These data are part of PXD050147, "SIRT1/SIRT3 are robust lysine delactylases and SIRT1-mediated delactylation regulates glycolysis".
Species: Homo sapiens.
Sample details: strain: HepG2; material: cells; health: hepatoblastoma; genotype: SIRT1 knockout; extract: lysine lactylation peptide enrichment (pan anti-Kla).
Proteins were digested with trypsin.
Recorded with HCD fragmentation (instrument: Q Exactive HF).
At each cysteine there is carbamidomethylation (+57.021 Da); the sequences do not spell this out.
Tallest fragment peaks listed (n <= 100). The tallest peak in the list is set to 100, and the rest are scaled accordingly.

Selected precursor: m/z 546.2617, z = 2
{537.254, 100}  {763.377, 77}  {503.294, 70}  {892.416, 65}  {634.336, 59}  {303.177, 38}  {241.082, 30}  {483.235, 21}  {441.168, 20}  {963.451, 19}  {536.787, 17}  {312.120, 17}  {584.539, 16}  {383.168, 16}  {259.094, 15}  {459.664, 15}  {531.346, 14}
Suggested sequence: QAEEMK[Lactyl]QR
Est. probability: 75%
Observed mass: 1090.509 Da
What each peak is: 241.082 (int. EE-H2O), 259.094 (int. EE), 303.177 (y(2)+), 312.120 (b(3)-NH3+), 441.168 (b(4)-NH3+), 503.294 (y(3)+), 537.254 (precursor-H2O++), 634.336 (y(4)+), 763.377 (y(5)+), 892.416 (y(6)+), 963.451 (y(7)+)